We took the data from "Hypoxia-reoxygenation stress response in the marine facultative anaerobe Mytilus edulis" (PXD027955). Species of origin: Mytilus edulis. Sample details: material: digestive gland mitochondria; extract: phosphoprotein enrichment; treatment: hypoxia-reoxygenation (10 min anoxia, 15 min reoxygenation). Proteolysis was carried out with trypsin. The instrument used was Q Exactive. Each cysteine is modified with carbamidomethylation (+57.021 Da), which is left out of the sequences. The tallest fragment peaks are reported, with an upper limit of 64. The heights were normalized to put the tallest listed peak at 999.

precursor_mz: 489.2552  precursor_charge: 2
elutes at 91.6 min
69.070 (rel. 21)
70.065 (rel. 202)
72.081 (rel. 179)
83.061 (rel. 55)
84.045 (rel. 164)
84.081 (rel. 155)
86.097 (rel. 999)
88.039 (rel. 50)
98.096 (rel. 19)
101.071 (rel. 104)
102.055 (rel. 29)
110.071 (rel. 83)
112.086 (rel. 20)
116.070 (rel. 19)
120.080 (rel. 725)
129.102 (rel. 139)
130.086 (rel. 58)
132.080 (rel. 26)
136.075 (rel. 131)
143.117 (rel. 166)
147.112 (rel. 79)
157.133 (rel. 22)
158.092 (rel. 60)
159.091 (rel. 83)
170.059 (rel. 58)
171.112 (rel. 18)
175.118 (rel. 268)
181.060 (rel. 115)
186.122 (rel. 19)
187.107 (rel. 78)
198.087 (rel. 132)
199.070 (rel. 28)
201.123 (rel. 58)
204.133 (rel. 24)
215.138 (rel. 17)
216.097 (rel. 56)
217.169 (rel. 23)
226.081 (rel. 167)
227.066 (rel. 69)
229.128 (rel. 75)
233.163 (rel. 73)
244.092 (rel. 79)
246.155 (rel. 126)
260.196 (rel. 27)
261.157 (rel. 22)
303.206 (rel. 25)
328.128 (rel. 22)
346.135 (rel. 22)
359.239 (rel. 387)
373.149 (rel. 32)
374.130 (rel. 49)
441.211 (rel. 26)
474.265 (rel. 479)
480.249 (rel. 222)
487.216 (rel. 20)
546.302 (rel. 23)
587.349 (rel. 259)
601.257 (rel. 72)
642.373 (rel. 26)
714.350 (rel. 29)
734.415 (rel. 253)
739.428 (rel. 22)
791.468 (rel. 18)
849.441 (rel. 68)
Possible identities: {"QDFLDIAR": 0.99}
Mods: none; Molecular formula: C43H68N12O14; Monoisotopic mass: 976.4978 Da; Matched intensity: 69%; Cleavages seen: 7 of 7; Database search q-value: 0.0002; Residues the ladder does not order: none
Fragment annotation:
imm L/I 86.097
imm F 120.080
y4 474.265
y3 359.239
y1 175.118
y5 587.349
y6 734.415
parent-H2O(2+) 480.249
b2-H2O 226.081
imm Q-NH3 84.045
y2 246.155
a1 101.071
b2 244.092
y2-NH3 229.128
internal FL-CO 233.163
b5-H2O 601.257
b2-NH3 227.066
y7 849.441
y1-NH3 158.092
a2 216.097
imm D 88.039
b3-NH3 374.130
b3-H2O 373.149
b6-H2O 714.350
internal FL 261.157
imm R-NH3 112.086
b4-NH3 487.216